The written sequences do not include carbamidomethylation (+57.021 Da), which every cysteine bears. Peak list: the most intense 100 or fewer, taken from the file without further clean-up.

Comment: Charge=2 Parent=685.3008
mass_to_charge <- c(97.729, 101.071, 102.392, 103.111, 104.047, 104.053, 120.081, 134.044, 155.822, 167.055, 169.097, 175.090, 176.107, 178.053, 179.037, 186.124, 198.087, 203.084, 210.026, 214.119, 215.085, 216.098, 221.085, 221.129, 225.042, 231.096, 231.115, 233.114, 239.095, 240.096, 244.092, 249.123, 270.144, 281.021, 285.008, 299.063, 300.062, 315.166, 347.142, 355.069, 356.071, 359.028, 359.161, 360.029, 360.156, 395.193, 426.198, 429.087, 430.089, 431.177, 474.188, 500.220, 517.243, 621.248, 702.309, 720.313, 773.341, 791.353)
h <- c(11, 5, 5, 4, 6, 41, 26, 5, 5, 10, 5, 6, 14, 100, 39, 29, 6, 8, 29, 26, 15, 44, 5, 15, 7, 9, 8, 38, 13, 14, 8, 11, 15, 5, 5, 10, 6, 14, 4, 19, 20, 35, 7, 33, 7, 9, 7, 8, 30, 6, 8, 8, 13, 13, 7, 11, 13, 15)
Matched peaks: 101.07 (immonium Q); 104.05 (immonium M); 120.08 (immonium F); 134.04 (y1); 221.13 (a2); 231.12 (b2-H2O); 233.11 (y2); 249.12 (b2); 315.17 (internal TNV); 360.16 (b3-H2O); 431.18 (y4-NH3); 621.25 (b5); 702.31 (b6-H2O); 720.31 (b6); 773.34 (b7-H2O); 791.35 (b7)
Shortlist:
  FTEQDVAMTNVD (firm, 99%)
Molecular formula: C57H88N14O23S; Share of listed intensity explained: 26%; Bond coverage: 6 of 11; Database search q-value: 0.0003; Protein match: Uncharacterized protein (CHLRE_01g040000v5, A8HMG7); Species: Chlamydomonas reinhardtii; Observed mass: 1368.587 Da

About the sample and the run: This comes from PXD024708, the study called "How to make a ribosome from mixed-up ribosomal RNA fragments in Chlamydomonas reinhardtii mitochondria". Species: Chlamydomonas reinhardtii. Proteolysis was carried out with trypsin. MS/MS acquired on Q Exactive.